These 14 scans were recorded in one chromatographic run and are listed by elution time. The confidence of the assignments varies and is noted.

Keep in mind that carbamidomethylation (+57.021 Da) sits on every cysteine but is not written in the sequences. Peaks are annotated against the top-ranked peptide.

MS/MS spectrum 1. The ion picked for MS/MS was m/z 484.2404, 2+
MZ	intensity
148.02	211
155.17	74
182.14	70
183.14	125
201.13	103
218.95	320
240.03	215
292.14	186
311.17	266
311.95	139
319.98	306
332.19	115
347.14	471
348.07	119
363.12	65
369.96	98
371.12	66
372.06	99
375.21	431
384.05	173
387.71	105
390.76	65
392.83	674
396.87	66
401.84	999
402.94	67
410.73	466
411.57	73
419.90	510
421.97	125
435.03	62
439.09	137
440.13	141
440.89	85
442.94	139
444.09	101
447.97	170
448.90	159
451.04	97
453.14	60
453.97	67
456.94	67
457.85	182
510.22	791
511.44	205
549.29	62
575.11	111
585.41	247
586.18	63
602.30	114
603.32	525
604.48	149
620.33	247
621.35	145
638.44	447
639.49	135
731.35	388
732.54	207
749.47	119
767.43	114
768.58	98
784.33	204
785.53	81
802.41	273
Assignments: -
Proposed peptides: unassigned

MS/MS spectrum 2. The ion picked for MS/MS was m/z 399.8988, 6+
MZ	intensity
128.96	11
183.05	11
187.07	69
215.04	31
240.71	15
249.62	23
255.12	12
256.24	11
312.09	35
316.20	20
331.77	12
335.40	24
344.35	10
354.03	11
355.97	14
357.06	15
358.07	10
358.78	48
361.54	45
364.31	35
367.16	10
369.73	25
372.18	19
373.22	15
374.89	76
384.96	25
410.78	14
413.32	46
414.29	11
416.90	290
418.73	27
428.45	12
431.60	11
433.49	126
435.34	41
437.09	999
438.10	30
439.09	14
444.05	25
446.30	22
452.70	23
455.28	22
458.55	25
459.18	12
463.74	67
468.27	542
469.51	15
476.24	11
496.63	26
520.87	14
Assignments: a2 187.07, b2 215.04, b3 316.20
Proposed peptides: {"DVTPIPTDSTRRKGGRRGRRL": "toss-up"}

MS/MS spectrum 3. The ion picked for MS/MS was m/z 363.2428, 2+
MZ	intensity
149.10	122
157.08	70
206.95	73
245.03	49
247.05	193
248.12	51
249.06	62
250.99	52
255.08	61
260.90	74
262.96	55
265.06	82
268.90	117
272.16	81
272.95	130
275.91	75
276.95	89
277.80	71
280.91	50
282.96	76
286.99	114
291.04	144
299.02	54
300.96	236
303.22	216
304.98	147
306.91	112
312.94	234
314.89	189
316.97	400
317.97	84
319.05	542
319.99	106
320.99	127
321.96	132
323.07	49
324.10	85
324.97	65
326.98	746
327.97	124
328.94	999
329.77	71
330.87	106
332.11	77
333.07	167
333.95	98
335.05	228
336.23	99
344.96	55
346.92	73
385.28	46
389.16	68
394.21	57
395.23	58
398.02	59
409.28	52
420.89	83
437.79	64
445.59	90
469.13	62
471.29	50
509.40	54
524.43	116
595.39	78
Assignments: -
Proposed peptides: none found

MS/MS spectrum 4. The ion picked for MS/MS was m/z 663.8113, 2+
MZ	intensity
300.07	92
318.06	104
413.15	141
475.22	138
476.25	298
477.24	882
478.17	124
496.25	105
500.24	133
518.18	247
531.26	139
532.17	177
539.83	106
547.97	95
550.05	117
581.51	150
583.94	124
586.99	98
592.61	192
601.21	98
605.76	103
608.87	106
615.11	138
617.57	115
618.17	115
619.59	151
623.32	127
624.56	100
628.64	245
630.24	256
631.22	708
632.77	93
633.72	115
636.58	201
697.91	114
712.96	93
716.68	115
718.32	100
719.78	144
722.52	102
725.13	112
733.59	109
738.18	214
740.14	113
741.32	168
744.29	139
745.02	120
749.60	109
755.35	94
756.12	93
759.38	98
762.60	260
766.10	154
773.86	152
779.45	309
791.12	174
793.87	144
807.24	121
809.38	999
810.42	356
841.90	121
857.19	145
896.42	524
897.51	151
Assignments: y7 809.38, y8 896.42, y7 isotope 810.42, b5 518.18, y8 isotope 897.51, b4-H2O 413.15, b6 615.11, b5-H2O 500.24, y4 496.25, b3 318.06, b3-H2O 300.07
Proposed peptides: {"DDSLSPSELQVH": "very likely"}
Monoisotopic mass: 1325.6099 Da
Source protein: Endocytosis protein end4 (end4, Q9P6L5)
Protein positions: 897-908

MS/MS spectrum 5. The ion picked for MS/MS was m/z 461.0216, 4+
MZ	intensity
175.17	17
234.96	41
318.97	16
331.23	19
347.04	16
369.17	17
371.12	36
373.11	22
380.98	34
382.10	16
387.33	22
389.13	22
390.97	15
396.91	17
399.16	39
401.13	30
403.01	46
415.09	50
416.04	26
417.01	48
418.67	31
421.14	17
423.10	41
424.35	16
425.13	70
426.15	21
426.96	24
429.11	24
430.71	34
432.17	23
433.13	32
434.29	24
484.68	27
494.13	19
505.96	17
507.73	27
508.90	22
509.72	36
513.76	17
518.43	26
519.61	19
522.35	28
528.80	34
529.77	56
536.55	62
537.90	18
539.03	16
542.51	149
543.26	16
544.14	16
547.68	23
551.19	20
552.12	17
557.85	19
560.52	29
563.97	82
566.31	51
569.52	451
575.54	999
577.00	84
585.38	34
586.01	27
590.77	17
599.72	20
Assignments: -
Proposed peptides: unassigned

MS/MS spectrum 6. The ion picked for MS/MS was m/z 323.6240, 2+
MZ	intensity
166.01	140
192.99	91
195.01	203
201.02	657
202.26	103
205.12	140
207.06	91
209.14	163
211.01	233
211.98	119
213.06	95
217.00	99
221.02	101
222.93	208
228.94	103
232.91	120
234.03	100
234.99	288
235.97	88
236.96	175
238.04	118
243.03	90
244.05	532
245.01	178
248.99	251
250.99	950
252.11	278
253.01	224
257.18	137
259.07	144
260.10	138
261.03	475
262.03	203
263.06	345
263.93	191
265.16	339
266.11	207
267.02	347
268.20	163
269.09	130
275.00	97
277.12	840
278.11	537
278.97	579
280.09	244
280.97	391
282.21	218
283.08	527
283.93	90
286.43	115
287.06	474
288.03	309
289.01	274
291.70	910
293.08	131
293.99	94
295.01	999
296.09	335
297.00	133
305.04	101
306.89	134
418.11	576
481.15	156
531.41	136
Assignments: -
Proposed peptides: none found

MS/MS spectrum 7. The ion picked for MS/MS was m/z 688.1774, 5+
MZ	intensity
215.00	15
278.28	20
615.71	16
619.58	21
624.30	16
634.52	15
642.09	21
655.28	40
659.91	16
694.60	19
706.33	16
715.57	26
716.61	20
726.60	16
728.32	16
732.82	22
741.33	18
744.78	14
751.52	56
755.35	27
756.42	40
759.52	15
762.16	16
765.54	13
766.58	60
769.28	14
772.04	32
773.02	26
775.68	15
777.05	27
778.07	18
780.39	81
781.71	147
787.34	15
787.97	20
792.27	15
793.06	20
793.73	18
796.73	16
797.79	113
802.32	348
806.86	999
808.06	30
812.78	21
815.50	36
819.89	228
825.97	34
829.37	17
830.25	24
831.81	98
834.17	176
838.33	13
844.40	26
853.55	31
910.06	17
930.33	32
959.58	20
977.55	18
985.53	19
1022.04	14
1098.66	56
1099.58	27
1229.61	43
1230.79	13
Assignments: -
Proposed peptides: no peptide assigned

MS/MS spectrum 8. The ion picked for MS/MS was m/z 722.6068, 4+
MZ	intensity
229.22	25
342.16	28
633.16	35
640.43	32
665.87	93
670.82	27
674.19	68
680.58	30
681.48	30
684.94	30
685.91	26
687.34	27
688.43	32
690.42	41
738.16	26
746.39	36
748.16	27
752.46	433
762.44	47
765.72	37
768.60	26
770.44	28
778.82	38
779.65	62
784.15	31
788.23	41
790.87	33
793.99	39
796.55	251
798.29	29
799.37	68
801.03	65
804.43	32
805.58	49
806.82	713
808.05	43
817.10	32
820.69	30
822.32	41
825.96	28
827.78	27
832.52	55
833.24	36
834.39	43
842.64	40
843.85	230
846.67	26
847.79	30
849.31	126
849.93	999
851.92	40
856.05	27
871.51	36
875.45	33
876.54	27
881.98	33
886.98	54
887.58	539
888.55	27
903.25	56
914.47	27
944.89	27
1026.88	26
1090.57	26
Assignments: y20+++ 806.82, y22+++ 887.58, y19+++ 752.46, y21-H2O+++ or y21-NH3+++ 843.85, b14++ 849.31, b3 342.16, b2 229.22
Proposed peptides: {"DLIEYFSTNISEREKVCVSLHPHN": "very likely"}
Monoisotopic mass: 2886.3970 Da
Source protein: 2-isopropylmalate synthase (leu3, O59736)
Protein positions: 242-265

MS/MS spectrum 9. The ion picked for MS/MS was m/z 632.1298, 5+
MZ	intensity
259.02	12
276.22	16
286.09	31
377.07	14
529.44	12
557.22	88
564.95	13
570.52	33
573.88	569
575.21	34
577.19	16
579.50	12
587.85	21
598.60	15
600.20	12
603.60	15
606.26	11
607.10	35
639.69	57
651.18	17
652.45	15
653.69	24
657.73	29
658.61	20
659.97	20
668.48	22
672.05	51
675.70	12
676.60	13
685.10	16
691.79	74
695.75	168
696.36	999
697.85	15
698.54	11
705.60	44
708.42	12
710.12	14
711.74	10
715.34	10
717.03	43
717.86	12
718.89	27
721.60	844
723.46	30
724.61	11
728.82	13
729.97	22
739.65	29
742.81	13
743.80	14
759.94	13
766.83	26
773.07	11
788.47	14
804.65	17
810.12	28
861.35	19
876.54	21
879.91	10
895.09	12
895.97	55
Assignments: y11++ 696.36, y14+++ 573.88, y12++ 739.65
Proposed peptides: {"DCTPGSLEALHQKLESLPCKINTRLLY": "very likely"}
Monoisotopic mass: 3155.6107 Da
Source protein: Putative D-3-phosphoglycerate dehydrogenase (SPCC364.07, P87228)
Protein positions: 440-466

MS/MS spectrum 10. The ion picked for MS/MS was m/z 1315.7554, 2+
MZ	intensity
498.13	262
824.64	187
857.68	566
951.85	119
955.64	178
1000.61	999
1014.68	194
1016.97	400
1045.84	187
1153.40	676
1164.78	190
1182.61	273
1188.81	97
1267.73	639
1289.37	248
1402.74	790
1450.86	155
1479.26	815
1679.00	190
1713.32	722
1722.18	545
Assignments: -
Proposed peptides: unknown

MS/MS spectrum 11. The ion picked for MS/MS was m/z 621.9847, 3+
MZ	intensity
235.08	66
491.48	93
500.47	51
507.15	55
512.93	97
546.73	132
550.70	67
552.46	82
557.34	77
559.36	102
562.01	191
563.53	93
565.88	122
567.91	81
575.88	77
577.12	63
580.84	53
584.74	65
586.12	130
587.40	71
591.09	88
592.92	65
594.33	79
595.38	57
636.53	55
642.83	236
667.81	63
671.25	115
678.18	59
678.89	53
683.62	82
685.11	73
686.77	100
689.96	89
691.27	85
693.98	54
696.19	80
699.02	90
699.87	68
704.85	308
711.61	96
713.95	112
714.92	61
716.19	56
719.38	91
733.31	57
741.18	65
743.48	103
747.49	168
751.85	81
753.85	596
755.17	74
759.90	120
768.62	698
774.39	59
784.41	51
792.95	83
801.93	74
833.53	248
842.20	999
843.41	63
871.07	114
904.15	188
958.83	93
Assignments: b14++ 842.20, b13++ 768.62, b13+++ 512.93, b12++ 711.61, y12++ 751.85, y4 557.34, a2 235.08
Proposed peptides: {"DFVNSAKRYILNNFY": "likely"}

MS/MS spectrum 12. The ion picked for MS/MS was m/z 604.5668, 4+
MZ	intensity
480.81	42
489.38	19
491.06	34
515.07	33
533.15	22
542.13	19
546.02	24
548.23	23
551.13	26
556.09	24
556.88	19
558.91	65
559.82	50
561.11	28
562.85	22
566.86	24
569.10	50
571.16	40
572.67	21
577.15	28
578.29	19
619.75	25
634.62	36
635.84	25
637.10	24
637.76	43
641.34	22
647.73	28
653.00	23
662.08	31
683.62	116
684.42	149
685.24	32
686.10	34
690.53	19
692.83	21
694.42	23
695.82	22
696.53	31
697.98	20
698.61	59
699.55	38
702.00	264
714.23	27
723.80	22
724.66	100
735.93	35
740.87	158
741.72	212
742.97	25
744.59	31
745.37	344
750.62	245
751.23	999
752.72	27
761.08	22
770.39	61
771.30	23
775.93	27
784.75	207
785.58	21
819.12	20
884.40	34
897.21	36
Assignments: y5 751.23, b18+++ 702.00, b14++ 784.75, b13++ 740.87, y18+++ 724.66
Proposed peptides: {"DEAVRELVQRAVNSPKYFFF": "very likely"}
Monoisotopic mass: 2414.2383 Da
Source protein: Eukaryotic translation initiation factor 3 subunit M (eif3m, Q09722)
Protein positions: 208-227

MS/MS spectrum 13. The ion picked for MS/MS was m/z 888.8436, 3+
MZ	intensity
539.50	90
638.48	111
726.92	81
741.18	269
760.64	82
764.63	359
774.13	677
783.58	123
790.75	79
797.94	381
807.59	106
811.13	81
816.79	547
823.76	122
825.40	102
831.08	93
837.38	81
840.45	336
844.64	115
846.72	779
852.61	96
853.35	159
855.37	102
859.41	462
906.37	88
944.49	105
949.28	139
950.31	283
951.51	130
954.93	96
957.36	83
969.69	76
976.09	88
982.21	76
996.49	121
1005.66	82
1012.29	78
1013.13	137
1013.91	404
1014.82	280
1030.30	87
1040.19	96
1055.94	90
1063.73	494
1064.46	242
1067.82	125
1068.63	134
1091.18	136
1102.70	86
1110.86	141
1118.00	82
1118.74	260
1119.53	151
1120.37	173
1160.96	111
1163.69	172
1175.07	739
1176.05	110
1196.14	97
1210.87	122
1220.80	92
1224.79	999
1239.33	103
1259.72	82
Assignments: -
Proposed peptides: none found

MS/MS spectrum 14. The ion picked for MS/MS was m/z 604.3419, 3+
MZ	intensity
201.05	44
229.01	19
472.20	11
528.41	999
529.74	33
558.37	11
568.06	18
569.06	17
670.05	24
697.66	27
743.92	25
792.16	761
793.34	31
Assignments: y14+++ 528.41, y14++ 792.16, a2 201.05, b2 229.01, y5 472.20
Proposed peptides: {"DLATKYKRAEYIGIVA": "toss-up"}

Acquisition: This sample is of Schizosaccharomyces pombe OY26 origin. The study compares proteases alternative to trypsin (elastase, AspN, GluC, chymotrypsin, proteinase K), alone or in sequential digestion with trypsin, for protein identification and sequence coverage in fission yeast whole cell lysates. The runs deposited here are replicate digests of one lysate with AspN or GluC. Sample conditions: strain: oy26; material: whole cell lysate; extract: in-gel digest with AspN. The proteins had been digested by Asp-N. The spectra come from LTQ Orbitrap Elite, and fragmentation was by CID. Expect fragment mass errors of up to 0.5 m/z.